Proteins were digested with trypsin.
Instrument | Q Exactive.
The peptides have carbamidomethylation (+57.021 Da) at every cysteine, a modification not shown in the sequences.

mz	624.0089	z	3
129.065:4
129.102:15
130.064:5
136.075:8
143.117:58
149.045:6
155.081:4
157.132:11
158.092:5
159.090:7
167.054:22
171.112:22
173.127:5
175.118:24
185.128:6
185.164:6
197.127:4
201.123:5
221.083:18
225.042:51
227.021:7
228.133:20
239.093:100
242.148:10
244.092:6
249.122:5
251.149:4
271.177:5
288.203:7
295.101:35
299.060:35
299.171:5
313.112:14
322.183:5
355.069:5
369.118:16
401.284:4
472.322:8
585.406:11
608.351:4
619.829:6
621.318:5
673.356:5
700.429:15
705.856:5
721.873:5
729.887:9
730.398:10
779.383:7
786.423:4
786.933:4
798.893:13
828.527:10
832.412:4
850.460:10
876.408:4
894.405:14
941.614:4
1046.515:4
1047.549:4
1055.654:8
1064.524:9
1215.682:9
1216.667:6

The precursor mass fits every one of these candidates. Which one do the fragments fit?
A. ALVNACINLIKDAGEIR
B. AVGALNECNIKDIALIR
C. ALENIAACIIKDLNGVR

Selected: B, AVGALNECNIKDIALIR.

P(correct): 99%
Peak labels: 175.118 = y1, 288.203 = y2, 401.284 = y3, 472.322 = y4, 585.406 = y5, 700.429 = y6, 828.527 = y7, 941.614 = y8, 1055.654 = y9, 1215.682 = y10, 608.351 = y10²⁺, 729.887 = y12²⁺, 786.423 = y13²⁺, 850.460 = y15²⁺, 171.112 = b2, 228.133 = b3, 299.171 = b4, 158.092 = y1-NH3, 271.177 = y2-NH3, 143.117 = a2, 242.148 = int GAL